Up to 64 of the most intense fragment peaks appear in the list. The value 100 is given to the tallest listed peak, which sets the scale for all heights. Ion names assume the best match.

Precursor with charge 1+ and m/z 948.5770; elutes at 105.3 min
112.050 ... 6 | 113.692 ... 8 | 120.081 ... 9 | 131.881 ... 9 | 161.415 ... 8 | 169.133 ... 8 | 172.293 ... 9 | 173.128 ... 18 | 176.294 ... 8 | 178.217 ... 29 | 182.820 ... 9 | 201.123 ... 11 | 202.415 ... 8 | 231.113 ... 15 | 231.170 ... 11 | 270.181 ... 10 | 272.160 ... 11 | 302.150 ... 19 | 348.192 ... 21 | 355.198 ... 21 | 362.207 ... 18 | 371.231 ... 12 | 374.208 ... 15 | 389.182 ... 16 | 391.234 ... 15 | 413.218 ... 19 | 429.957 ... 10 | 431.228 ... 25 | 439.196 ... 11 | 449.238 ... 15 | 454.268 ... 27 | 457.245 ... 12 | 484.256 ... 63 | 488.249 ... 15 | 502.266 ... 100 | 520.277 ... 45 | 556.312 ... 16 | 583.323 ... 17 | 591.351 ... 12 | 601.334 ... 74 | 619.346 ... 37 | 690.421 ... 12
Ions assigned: 502.266 (b5-H2O); 601.334 (b6-H2O); 520.277 (b5); 619.346 (b6); 431.228 (b4-H2O); 348.192 (b3); 173.128 (a2); 362.207 (internal LFT); 449.238 (b4); 371.231 (internal TAVV); 591.351 (a6); 231.170 (y2); 272.160 (internal TAV); 201.123 (b2); 270.181 (internal AVV); 120.081 (immonium F)
Rank 1: SLFTAVVLV (confidence 0.99)
Monoisotopic mass: 947.5692 Da
Cleavages seen: 6 of 8
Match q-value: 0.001
From protein: Nuclear receptor subfamily 1 group D member 2 (NR1D2, Q14995)
Residues: 504-512
Precursor neutral mass: 947.570 Da
Stretches of unproven order: S1-L2, L8-V9

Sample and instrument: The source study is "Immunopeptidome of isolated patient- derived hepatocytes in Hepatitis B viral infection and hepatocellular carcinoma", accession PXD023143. Sample species: Homo sapiens. Which protease was used? None; the peptides were measured undigested. Acquisition details: instrument Orbitrap Fusion Lumos, fragmentation HCD.